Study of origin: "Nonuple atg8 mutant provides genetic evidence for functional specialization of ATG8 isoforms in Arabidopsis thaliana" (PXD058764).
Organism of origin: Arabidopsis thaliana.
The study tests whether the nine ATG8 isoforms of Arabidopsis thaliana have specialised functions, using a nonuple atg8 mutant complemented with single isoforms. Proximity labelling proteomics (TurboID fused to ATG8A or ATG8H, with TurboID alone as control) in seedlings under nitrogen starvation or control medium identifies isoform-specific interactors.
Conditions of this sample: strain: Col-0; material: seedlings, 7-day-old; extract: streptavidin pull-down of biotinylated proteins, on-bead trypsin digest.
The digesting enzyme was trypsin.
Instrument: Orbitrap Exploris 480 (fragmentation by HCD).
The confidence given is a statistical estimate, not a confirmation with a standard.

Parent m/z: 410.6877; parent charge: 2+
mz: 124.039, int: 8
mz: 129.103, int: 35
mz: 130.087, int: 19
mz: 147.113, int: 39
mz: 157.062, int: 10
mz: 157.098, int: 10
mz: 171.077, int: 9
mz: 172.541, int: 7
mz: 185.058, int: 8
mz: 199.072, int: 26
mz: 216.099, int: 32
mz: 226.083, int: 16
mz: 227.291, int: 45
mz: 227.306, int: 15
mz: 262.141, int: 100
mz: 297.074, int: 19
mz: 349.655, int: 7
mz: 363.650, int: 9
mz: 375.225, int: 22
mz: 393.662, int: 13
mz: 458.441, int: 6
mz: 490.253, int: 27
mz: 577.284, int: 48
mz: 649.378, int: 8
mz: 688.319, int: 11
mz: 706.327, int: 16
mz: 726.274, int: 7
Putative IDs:
  NESDIDK - secure
Formula: C32H53N9O16; Calculated mass: 819.3610 Da; Intensity explained: 64%; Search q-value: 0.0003; Neutral mass: 819.361 Da; Order not fixed by the main ion series: none
Fragment assignments:
129.10	y1-18
130.09	y1-17
147.11	y1
216.10	a2
226.08	b2-18
262.14	y2
375.23	y3
490.25	y4
577.28	y5
688.32	y6-18
706.33	y6